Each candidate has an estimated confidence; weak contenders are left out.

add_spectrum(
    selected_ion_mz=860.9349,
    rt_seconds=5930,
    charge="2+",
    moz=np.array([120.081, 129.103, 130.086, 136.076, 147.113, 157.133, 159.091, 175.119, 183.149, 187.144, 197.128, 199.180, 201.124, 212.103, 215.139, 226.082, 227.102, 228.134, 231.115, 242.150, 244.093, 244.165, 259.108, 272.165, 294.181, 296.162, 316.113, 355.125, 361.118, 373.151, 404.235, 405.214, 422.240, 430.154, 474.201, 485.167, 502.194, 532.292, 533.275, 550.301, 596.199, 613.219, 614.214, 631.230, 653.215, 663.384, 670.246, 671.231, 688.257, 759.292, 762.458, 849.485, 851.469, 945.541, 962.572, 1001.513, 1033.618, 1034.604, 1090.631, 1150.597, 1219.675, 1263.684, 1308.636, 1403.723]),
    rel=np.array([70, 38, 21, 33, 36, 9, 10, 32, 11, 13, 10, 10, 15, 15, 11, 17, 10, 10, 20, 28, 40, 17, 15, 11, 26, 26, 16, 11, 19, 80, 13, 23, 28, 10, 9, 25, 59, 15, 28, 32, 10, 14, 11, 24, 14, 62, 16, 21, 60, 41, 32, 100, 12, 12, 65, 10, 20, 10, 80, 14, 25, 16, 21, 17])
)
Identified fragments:
120.081 Imm-F
129.103 y1-H2O
130.086 y1-NH3
147.113 y1
201.124 internal-LS
226.082 internal-NE-H2O
231.115 a2
242.150 internal-LQ
244.093 internal-NE
259.108 b2
294.181 y2
316.113 internal-EEG
373.151 b3
405.214 y3-NH3
422.240 y3
474.201 a4
485.167 b4-NH3
502.194 b4
532.292 y4-H2O
533.275 y4-NH3
550.301 y4
613.219 b5-H2O
614.214 b5-NH3
631.230 b5
663.384 y5
670.246 b6-H2O
671.231 b6-NH3
688.257 b6
759.292 b7
762.458 y6
849.485 y7
945.541 y8-NH3
962.572 y8
1033.618 y9
1090.631 y10
1219.675 y11
Top hit: [-18.0106]-EFNEEGALSVLQQFK (more likely than not)

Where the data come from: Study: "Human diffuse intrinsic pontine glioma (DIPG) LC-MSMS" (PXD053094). Sample: Homo sapiens. The sample: material: anti-Flag immunoprecipitate from whole-cell lysate; extract: Flag affinity pull-down, SDS-PAGE gel bands. Digestion: trypsin. Setup: Q Exactive HF, HCD.